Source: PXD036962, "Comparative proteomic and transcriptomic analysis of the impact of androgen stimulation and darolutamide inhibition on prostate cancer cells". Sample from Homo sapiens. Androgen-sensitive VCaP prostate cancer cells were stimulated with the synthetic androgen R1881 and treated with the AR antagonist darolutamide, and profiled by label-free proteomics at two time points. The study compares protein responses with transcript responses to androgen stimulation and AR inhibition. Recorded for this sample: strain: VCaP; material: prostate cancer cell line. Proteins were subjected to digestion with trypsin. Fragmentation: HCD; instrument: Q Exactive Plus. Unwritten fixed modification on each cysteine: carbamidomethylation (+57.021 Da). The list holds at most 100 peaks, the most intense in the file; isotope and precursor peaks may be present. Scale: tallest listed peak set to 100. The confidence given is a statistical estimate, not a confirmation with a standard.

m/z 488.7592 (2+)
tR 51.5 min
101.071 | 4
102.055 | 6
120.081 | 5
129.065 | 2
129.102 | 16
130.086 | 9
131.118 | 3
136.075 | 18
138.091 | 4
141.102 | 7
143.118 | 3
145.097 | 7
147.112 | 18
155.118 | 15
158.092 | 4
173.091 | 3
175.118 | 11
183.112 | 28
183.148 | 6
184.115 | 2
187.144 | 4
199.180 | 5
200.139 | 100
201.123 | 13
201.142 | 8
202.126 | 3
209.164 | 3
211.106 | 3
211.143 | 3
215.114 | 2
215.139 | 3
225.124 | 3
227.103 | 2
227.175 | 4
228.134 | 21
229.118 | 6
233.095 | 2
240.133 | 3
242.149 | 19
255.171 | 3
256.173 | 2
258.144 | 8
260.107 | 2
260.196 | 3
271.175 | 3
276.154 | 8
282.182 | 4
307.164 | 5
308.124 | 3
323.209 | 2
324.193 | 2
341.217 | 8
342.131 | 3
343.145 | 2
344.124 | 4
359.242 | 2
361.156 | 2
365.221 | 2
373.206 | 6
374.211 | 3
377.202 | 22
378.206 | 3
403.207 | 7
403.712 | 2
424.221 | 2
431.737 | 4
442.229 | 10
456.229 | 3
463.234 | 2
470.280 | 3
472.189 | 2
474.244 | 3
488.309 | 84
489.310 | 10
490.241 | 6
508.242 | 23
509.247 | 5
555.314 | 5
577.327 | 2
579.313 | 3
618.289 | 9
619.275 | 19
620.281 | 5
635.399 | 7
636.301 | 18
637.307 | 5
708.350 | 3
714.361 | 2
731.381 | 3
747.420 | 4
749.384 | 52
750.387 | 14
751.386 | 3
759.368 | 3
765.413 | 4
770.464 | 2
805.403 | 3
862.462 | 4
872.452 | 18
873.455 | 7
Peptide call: NLLQMTEK
Assignment confidence: very strong, 99%
Runners-up: none
Molecular formula: C41H73N11O14S
Monoisotopic mass: 975.5059 Da
Mass error: -2.1 ppm
Intensity explained: 52%
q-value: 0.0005
Source protein: Neurofibromin (NF1, P21359)
Residues the ladder does not order: none
Fragment ions: immonium Q at 101.071, immonium E at 102.055, y1-18 at 129.102, y1-17 at 130.086, y1 at 147.112, internal LL-28 at 199.180, a2 at 200.139, a2 isotope at 201.142, b2-17 at 211.106, internal LL at 227.175, b2 at 228.134, internal MT at 233.095, internal LQ at 242.149, y2-18 at 258.144, internal QM at 260.107, y2 at 276.154, b3-18 at 323.209, b3-17 at 324.193, b3 at 341.217, internal QMT-18 at 343.145, internal QMT at 361.156, y3 at 377.202, y3 isotope at 378.206, y7^2 at 431.737, y4 at 508.242, y4 isotope at 509.247, y5-18 at 618.289, y5-17 at 619.275, y5-17 isotope at 620.281, y5 at 636.301, y5 isotope at 637.307, y6-18 at 731.381, y6 at 749.384, y6 isotope at 750.387, y6 2nd isotope at 751.386, y7 at 862.462